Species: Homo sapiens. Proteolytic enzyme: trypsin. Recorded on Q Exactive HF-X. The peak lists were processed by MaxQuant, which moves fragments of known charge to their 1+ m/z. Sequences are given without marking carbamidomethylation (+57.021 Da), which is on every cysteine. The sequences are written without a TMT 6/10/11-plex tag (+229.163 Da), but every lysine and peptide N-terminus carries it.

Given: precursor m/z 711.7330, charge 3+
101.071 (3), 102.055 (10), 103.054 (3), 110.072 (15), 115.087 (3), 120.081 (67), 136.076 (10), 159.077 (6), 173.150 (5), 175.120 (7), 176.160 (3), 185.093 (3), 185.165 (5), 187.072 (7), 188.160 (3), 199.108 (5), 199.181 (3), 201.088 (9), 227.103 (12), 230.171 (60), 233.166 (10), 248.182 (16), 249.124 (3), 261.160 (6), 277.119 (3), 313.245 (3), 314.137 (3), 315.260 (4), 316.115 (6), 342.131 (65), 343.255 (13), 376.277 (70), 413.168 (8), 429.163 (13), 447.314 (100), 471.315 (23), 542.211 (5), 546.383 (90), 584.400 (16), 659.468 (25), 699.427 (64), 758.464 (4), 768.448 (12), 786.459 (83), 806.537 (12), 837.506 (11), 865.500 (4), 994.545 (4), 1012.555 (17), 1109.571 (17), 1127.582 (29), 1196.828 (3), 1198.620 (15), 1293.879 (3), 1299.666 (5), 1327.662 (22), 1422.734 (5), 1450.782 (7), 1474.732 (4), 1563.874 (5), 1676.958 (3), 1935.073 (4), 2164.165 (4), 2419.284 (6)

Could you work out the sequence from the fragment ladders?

Precursor: m/z 711.7330; charge: 3+; neutral mass: 2132.177 Da.

The y series goes from the C-terminus, and its starting value is water plus a proton (19.018):
y1 376.277: +357.259 = K(+229.16)
y2 447.314: +71.037 = A
y3 546.383: +99.069 = V
y4 659.468: +113.085 = L/I
y5 806.537: +147.069 = F
Remainder from the last y ion to MH+: 1326.65 = an open gap

Take a proton (1.007) as the start and read the b series from the N-terminus:
b1 343.255: +342.248 = L/I with the terminal +229.16
b2 471.315: +128.060 = Q
b3 584.400: +113.085 = L/I
b4 699.427: +115.027 = D
b5 786.459: +87.032 = S
b7 1012.555: +226.096 = maybe E + P; order not shown
b8 1127.582: +115.027 = D
b9 1198.620: +71.038 = A
b10 1327.662: +129.042 = E
b11 1474.732: +147.070 = F

That gives LQLDS[226.096]DAEFLVAK; these steps do not settle the rest. Read L as L or I.

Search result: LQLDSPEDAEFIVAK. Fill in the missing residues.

The gap of 226.096 is PE, calculated 226.095.
Its calculated mass is 2132.177 Da, and the precursor gives 2132.177.

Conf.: 0.99
Assigned peaks:
447.314: y(2)
546.383: y(3)
786.459: b(5)
376.277: y(1)
120.081: imm F
342.131: int PED
699.427: b(4)
230.171: whole tag
1127.582: b(8)
659.468: y(4)
471.315: b(2)
1327.662: b(10)
1012.555: b(7)
1109.571: b(8)-H2O
584.400: b(3)
1198.620: b(9)
343.255: b(1)
429.163: int DSPE
768.448: b(5)-H2O
227.103: int PE
806.537: y(5)
233.166: int FI-CO
102.055: imm E
201.088: int AE
413.168: int PEDA
187.072: int DA
316.115: int EDA
159.077: int DA-CO
261.160: int FI
199.108: int PE-CO
542.211: int PEDAE
1299.666: a(10)
758.464: a(5)
315.260: a(1)
1474.732: b(11)
865.500: b(6)-H2O
994.545: b(7)-H2O
314.137: int SPE
277.119: int EF
185.093: int SP
249.124: int EF-CO
101.071: imm Q